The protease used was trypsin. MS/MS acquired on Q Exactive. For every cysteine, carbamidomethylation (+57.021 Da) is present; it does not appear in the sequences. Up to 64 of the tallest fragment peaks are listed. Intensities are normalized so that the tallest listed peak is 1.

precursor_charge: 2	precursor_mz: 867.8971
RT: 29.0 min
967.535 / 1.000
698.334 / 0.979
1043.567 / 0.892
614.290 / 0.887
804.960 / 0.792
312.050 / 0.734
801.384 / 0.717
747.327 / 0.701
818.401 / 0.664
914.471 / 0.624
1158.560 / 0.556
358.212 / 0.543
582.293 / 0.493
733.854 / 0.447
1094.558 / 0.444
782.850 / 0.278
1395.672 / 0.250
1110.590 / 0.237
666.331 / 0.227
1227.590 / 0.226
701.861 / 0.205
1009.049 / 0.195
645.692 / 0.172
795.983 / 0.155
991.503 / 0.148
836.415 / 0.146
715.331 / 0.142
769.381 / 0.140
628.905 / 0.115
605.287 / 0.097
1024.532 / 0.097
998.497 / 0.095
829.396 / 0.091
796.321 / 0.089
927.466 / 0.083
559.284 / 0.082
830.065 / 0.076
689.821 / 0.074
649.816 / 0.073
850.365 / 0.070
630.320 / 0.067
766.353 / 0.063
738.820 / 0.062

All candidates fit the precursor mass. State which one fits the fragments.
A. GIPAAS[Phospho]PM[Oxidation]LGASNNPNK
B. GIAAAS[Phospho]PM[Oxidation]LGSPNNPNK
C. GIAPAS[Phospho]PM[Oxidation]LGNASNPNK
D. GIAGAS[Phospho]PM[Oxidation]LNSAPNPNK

(C)

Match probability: 99%
Peak assignments: 358.212 y3 +PNK, 559.284 y5 +SN, 630.320 y6 +A, 801.384 y8 +GN, 914.471 y9 +L, 1158.560 y11 +PM[Oxidation], 747.327 y14^2 +PAS[Phospho], 782.850 y15^2 +A, 1094.558 y11-64, 1227.590 y12-98, 614.290 y12-98^2, 649.816 y13-98^2, 1395.672 y14-98, 698.334 y14-98^2, 715.331 y14-64^2, 738.820 y14-17^2, 733.854 y15-98^2